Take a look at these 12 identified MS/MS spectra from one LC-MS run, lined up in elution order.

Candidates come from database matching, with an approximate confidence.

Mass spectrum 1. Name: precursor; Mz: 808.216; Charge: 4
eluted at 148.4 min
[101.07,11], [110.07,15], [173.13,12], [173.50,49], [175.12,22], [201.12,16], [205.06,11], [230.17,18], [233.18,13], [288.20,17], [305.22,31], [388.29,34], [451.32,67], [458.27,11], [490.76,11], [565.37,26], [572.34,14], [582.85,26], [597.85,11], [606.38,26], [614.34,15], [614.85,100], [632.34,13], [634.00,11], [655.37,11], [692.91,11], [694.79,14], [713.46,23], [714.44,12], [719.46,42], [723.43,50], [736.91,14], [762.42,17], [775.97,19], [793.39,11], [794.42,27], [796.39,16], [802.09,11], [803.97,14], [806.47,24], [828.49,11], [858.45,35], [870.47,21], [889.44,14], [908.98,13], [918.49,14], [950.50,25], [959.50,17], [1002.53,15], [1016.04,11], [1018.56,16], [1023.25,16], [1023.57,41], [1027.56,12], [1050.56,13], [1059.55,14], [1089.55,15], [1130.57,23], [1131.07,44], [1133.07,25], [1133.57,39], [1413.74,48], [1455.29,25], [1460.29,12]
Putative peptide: (tmtpro)-K(tmtpro)YENIQK(tmtpro)PLNSIQENTELR - 99%
Ion assignments: y12 = 1413.74, tag ion = 305.22, b7(3+) = 606.38, y1 = 175.12, y2 = 288.20, y9 = 1089.55, y8 = 1002.53, prec-NH3(4+) = 803.97, y7 = 889.44, b4(2+) = 572.34, y5 = 632.34, b10(3+) = 714.44, imm. Q = 101.07, b6(2+) = 692.91

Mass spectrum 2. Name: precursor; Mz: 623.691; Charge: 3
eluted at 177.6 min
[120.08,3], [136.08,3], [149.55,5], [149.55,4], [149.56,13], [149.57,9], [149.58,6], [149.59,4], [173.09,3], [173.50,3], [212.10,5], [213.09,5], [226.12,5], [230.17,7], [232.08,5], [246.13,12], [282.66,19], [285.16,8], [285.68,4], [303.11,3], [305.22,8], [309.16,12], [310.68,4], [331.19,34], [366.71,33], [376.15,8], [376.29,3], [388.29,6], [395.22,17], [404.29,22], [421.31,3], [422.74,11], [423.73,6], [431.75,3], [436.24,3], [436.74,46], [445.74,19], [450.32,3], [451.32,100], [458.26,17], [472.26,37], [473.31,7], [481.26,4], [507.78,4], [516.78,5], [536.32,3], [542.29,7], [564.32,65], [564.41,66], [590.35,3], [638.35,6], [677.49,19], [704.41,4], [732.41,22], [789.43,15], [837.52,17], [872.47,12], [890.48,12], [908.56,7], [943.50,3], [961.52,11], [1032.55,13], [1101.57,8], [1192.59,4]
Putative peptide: (tmtpro)-VC(cam)PAGTAAC(cam)LLK(tmtpro) - 99%
Ion assignments: y1 = 451.32, y2 = 564.41, b2 = 564.32, b4 = 732.41, b1 = 404.29, y3 = 677.49, y4 = 837.52, b5 = 789.43, b8 = 1032.55, b6-H2O = 872.47, b6 = 890.48, b7 = 961.52, tag ion = 305.22, y5 = 908.56, internal AC(cam) = 232.08, internal PAG = 226.12, b9 = 1192.59, a4 = 704.41, a1 = 376.29, internal AAC(cam) = 303.11, a2 = 536.32, internal TA = 173.09, b7-H2O = 943.50

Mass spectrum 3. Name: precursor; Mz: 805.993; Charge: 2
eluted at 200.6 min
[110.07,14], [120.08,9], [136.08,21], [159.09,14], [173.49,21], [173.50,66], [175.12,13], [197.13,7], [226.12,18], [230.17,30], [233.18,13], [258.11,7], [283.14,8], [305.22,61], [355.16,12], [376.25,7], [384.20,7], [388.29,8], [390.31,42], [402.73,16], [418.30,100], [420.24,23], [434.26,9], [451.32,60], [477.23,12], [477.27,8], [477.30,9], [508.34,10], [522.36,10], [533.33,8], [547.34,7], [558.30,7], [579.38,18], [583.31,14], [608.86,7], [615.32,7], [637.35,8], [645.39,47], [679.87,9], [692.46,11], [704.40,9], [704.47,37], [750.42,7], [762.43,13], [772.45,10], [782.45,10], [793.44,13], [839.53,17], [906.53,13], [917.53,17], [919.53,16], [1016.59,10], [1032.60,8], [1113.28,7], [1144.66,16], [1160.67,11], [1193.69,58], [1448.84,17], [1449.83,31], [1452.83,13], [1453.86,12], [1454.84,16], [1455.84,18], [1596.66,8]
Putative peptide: (tmtpro)-LPQEFLQK(tmtpro) - 99%
Ion assignments: b1 = 418.30, tag ion = 305.22, y1 = 451.32, y7 = 1193.69, a1 = 390.31, y2 = 579.38, y4 = 839.53, b5 = 919.53, internal PQE = 355.16, y3 = 692.46, b7 = 1160.67, b4 = 772.45, imm. F = 120.08, b6 = 1032.60, internal PQEFL = 615.32

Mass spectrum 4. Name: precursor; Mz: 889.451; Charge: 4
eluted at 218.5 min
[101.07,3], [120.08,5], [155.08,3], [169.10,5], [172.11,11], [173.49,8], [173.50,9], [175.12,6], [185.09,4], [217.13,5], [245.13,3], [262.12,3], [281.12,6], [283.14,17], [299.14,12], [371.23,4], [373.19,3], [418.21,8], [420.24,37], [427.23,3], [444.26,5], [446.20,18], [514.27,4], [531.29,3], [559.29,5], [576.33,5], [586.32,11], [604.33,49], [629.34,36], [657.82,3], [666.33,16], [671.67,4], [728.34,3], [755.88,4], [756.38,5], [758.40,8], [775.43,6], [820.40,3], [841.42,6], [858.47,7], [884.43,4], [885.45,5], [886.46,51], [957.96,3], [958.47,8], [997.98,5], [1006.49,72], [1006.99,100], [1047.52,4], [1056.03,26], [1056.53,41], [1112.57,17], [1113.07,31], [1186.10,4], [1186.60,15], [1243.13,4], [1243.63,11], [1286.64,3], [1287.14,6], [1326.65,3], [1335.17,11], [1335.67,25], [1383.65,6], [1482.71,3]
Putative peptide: (tmtpro)-DPSPGQPSNFIVPFQEQAWQRPDGQPATR - 99%
Ion assignments: y17(2+) M+1 = 1006.99, y17(2+) = 1006.49, b6 = 886.46, b3 = 604.33, y18(2+) M+1 = 1056.53, b1 = 420.24, y6 = 629.34, y19(2+) M+1 = 1113.07, y18(2+) = 1056.03, y23(2+) M+1 = 1335.67, internal PSNF = 446.20, y19(2+) = 1112.57, internal PGQ = 283.14, internal PSN = 299.14, y23(2+) = 1335.17, b3-H2O = 586.32, b5 = 758.40, a6 = 858.47, y1 = 175.12, y8 = 841.42, y22(2+) M+1 = 1287.14, internal PSN-H2O = 281.12, y17-NH3(2+) = 997.98, imm. F = 120.08, internal PF-CO = 217.13, internal PSNFI = 559.29, a3 = 576.33, y4 = 444.26, internal PA = 169.10, y13(2+) M+1 = 756.38, y13(2+) = 755.88, y20(2+) = 1186.10, y15(2+) = 884.43, y18-NH3(2+) = 1047.52, internal PS = 185.09, y21(2+) = 1243.13, y23-NH3(2+) = 1326.65, imm. Q = 101.07, y16(2+) = 957.96, internal PFQ = 373.19, internal NF = 262.12, internal PF = 245.13, internal PG = 155.08, y4-NH3 = 427.23, y14(2+) = 820.40, y22(2+) = 1286.64

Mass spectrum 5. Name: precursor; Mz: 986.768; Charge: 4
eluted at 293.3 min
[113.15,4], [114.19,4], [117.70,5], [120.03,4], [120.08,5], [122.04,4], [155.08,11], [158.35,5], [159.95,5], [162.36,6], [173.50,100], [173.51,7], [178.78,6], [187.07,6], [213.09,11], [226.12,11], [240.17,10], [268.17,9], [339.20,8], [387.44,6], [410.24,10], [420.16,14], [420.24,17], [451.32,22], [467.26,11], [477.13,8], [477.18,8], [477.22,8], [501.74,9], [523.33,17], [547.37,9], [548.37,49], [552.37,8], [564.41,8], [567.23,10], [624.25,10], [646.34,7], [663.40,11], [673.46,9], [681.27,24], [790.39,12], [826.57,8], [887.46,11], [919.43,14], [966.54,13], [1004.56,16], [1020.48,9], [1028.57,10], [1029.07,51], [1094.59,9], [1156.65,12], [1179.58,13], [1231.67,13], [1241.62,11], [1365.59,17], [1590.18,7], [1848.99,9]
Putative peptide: (tmtpro)-DPESGETETDPGLAALPQQLLFVHQGETDLK(tmtpro) - 90%
Ion assignments: y15(2+) = 1029.07, y1 = 451.32, b10 = 1365.59, b1 = 420.24, internal PGLAAL = 523.33, b6 = 919.43, y8 = 1231.67, y6 = 966.54, y18(2+) = 1156.65, b5 = 790.39, internal LPQQ = 467.26, internal ALPQ = 410.24, b7 = 1020.48, internal PGL = 268.17, y2-NH3 = 547.37, y2 = 564.41, internal LPQ = 339.20, b3 = 646.34, imm. F = 120.08

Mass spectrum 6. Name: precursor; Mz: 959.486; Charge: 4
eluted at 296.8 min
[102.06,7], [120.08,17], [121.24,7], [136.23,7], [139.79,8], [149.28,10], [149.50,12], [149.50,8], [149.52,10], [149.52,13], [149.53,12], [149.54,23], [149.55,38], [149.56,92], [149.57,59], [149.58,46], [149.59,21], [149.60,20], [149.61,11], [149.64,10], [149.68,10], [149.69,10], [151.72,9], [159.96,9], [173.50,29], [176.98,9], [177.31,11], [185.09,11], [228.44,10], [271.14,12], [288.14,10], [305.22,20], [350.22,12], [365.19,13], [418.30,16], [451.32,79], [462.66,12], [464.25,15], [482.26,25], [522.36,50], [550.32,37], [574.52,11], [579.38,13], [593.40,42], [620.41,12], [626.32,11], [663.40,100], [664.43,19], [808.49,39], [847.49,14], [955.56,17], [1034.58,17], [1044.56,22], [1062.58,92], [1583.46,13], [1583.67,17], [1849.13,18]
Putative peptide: (tmtpro)-SASLPSSQPPTSVSLFGDEDEEDSLFGSAAAK(tmtpro) - 90%
Ion assignments: b4 = 663.40, b8 = 1062.58, y1 = 451.32, y2 = 522.36, y3 = 593.40, y6 = 808.49, b3 = 550.32, internal PPTSV = 482.26, tag ion = 305.22, y7 = 955.56, a8 = 1034.58, imm. F = 120.08, b6 = 847.49, internal PS = 185.09, imm. E = 102.06

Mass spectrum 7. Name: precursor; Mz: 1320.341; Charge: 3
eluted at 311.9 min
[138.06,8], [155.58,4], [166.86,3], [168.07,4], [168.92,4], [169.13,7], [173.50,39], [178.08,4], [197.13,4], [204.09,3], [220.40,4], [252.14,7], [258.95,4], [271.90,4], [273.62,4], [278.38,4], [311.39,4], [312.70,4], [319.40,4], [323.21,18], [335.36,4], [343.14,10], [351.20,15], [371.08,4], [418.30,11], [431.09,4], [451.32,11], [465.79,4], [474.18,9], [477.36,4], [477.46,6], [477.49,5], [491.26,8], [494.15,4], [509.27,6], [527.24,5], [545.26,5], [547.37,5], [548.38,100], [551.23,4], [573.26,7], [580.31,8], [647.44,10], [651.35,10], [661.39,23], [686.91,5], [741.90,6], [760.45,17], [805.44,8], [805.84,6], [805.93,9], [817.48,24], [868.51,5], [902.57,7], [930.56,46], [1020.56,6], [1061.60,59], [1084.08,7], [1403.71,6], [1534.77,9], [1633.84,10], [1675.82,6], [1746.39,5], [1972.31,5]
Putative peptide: (tmtpro)-IQDVGLMPMGGMVPGPVSAAAPASEAAEEEDVPK(tmtpro) - 90%
Ion assignments: y2 = 548.38, b7 = 1061.60, b6 = 930.56, b5 = 817.48, b3 = 661.39, b4 = 760.45, internal VPGP = 351.20, b1 = 418.30, y1 = 451.32, b13 = 1633.84, internal PMGG = 343.14, y3 = 647.44, internal PMGGM = 474.18, b12 = 1534.77, a6 = 902.57, internal VP-CO = 169.13, internal PMGGMV = 573.26, internal PGP = 252.14, internal PGPVSA = 509.27, y6 = 1020.56, y13 = 1675.82, internal PASEAA = 527.24, internal VP = 197.13

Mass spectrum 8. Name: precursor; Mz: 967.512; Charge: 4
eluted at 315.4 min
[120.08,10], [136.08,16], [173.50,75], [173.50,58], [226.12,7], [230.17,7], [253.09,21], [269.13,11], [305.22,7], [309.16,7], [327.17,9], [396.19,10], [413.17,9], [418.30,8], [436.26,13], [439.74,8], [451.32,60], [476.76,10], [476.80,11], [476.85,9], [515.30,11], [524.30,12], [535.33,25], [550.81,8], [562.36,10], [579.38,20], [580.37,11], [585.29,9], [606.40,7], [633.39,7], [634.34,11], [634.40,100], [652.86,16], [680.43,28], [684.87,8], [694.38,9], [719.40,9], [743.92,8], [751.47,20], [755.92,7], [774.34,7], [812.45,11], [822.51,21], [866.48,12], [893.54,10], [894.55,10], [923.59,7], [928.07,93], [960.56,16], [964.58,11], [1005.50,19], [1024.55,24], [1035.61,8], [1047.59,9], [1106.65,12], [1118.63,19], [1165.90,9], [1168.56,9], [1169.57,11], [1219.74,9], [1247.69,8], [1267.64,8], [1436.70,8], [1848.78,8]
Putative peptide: (tmtpro)-MVVPTQSAQGTVIGSNPQMSGMAALAAAAAATQK(tmtpro) - 90%
Ion assignments: b3 = 634.40, y1 = 451.32, y3 = 680.43, b2 = 535.33, y5 = 822.51, y2 = 579.38, y4 = 751.47, b8 = 1118.63, b6 = 960.56, b1 = 436.26, y9 = 1106.65, y7 = 964.58, y6 M+1 = 894.55, y6 = 893.54, y2-NH3 = 562.36, y10 = 1219.74, b7 = 1047.59, internal PTQ = 327.17, y8 = 1035.61, a3 = 606.40, internal PTQ-H2O = 309.16, tag ion = 305.22
Probable co-eluting peptide: (tmtpro)-WGEAGAEYVVESTGVFTTMEK(tmtpro) (3+, m/z 967.16): y2 = 580.37, y4 = 812.45, b7 = 1005.50, b8 = 1168.56, b9 = 1267.64

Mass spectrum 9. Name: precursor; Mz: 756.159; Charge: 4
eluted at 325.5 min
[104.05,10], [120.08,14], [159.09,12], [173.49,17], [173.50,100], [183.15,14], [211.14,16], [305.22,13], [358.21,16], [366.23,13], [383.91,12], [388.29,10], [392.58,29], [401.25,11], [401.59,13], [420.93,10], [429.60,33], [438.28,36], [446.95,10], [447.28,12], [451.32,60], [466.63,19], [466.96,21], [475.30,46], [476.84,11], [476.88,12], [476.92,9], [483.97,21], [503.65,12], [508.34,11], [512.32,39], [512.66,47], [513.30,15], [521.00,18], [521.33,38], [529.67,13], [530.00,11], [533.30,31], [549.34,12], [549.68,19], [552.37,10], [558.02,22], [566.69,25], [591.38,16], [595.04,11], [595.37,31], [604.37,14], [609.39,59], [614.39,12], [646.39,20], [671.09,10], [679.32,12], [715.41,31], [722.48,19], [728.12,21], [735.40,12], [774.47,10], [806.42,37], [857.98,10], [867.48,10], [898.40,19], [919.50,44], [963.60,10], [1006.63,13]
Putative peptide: (tmtpro)-NNLC(cam)LPIC(cam)PPNIESMEILGTK(tmtpro) - 90%
Ion assignments: y1 = 451.32, y3 = 609.39, b5 = 919.50, b4 = 806.42, b2 = 533.30, b3 = 646.39, y4 = 722.48, y3-H2O = 591.38, tag ion = 305.22, internal PIC(cam)PPN = 679.32, y13-H2O(2+) = 857.98, y2 = 552.37, imm. M = 104.05

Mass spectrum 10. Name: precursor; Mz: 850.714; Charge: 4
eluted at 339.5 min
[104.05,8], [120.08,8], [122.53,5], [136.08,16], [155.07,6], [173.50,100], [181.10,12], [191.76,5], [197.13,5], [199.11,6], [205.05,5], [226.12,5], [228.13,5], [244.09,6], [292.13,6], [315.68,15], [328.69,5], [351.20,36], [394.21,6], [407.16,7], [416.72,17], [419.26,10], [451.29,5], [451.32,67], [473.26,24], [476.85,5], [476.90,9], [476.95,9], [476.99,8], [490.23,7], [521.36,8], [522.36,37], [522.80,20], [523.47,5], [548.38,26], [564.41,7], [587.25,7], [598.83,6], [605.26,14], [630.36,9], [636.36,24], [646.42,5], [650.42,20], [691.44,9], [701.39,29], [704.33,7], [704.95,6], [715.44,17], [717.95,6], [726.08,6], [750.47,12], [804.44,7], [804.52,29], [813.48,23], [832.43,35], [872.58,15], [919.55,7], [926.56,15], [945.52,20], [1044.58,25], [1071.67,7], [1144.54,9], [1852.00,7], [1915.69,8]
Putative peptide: (tmtpro)-NPNAMLVNLEEGLAPTYQDVLYQAK(tmtpro) - 90%
Ion assignments: y1 = 451.32, y2 = 522.36, b5 = 832.43, b4 = 701.39, b7 = 1044.58, y4 = 813.48, y3 = 650.42, b6 = 945.52, imm. Y = 136.08, y5 = 926.56, internal PTYQD = 605.26, b1 = 419.26, b3 = 630.36, imm. M = 104.05, internal PTYQDV = 704.33, internal YQD = 407.16, internal PTYQ = 490.23, a5 = 804.44

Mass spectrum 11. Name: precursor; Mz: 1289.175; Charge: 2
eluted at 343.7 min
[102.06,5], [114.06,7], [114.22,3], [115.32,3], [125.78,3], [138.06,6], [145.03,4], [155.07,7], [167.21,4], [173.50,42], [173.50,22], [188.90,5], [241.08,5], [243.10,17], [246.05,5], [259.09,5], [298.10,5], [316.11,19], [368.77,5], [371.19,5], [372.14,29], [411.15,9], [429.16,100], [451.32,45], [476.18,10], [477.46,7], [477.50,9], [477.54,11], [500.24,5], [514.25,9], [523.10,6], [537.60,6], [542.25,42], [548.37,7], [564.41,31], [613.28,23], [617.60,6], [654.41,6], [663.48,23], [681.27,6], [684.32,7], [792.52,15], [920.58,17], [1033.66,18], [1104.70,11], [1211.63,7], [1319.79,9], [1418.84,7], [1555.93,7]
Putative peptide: (ac)-AEEGIAAGGVM(ox)DVNTALQEVLK(tmtpro) - 99%
Ion assignments: b4 = 429.16, y1 = 451.32, b5 = 542.25, y2 = 564.41, b3 = 372.14, b6 = 613.28, y3 = 663.48, internal EEG = 316.11, y6 = 1033.66, b2 = 243.10, y5 = 920.58, y4 = 792.52, y7 = 1104.70, internal M(ox)DVN = 476.18, a5 = 514.25, y9 = 1319.79, b4-H2O = 411.15, b7 = 684.32, b1 = 114.06, internal EE = 259.09, internal LQE = 371.19, internal EEG-H2O = 298.10, internal EE-H2O = 241.08, imm. E = 102.06

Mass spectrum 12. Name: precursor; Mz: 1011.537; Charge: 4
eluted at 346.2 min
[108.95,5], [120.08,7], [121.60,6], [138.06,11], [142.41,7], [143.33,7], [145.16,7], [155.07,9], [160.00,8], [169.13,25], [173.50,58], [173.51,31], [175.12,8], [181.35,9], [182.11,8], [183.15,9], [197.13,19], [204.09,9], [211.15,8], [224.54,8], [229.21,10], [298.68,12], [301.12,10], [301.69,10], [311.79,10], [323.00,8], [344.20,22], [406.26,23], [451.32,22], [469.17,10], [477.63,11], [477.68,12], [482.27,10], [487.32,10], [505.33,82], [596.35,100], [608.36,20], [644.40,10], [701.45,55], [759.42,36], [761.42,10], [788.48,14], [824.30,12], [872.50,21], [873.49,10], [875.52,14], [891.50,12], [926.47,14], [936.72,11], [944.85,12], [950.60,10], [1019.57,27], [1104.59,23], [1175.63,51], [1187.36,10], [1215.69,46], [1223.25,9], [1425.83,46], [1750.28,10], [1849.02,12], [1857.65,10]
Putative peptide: (tmtpro)-TVPVSSNDAPSGTLQEAAALTSTDPLPVFLYPPVQR - 90%
Ion assignments: y5 = 596.35, b2 = 505.33, b4 = 701.45, b9 = 1175.63, y10 = 1215.69, y12 = 1425.83, y6 = 759.42, y8 = 1019.57, internal VP-CO = 169.13, b1 = 406.26, b8 = 1104.59, internal PVF = 344.20, y7 = 872.50, y10(2+) = 608.36, internal VP = 197.13, b5 = 788.48, b6 = 875.52, y5(2+) = 298.68, y4-NH3 = 482.27, b2-H2O = 487.32, internal NDA = 301.12, internal PL-CO = 183.15, internal PL = 211.15, y1 = 175.12, imm. F = 120.08

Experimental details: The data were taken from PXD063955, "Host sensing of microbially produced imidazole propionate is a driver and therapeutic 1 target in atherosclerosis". Species of origin: Mus musculus. The peptides result from digestion with trypsin. Acquisition details: instrument Orbitrap Fusion, fragmentation HCD.